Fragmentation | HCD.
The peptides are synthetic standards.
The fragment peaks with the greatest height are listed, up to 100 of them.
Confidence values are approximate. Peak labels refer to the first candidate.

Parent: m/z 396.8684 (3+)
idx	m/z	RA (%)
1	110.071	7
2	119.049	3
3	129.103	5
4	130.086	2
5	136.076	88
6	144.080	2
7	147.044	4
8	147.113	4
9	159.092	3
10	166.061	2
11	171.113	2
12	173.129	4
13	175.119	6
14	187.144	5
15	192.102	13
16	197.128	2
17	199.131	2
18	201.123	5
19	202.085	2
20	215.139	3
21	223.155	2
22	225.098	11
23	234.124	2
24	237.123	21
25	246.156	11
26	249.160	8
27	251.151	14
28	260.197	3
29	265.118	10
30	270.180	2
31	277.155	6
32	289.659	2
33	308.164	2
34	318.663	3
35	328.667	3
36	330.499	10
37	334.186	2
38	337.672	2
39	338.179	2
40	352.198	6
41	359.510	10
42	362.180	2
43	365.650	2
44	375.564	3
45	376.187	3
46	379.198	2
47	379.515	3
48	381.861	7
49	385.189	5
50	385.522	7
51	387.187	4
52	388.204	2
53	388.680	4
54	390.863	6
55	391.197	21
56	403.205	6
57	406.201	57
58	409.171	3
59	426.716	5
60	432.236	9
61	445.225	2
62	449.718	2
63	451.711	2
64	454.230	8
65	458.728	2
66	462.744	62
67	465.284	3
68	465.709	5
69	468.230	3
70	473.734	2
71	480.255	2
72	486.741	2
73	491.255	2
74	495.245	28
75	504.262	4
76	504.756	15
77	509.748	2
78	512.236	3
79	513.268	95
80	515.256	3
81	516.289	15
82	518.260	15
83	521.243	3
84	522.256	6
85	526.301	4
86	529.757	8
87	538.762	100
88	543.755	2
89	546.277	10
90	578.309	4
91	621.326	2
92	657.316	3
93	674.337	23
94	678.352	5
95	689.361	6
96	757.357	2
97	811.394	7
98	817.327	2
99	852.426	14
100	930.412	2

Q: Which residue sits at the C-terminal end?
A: R, that is, arginine.

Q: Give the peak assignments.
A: 175.119: y1; 246.156: y2; 432.236: y3; 546.277: y4; 674.337: y5; 337.672: y5(2+); 811.394: y6; 406.201: y6(2+); 462.744: y7(2+); 513.268: y8(2+); 265.118: b2; 515.256: b4; 757.357: b6; 657.316: y5-NH3; 454.230: y7-NH3(2+); 504.262: y8-H2O(2+); 504.756: y8-NH3(2+); 237.123: a2; 390.863: precursor-H2O(3+); 391.197: precursor-NH3(3+); 187.144: int(TL-CO); 197.128: int(TL-H2O); 215.139: int(TL); 223.155: int(LH-CO); 251.151: int(LH); 334.186: int(TLH-H2O); 352.198: int(TLH); 480.255: int(TLHQ); 110.071: imm H; 136.076: imm Y; 159.092: imm W

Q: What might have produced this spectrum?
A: YTLHQNWAR (prob. 99%)

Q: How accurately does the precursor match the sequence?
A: The calculated value is m/z 396.8685, and the resulting error is -0.2 ppm.

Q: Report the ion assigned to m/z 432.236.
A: The ion observed at m/z 432.236 is y3. It represents the last 3 residues (WAR), charge 1+.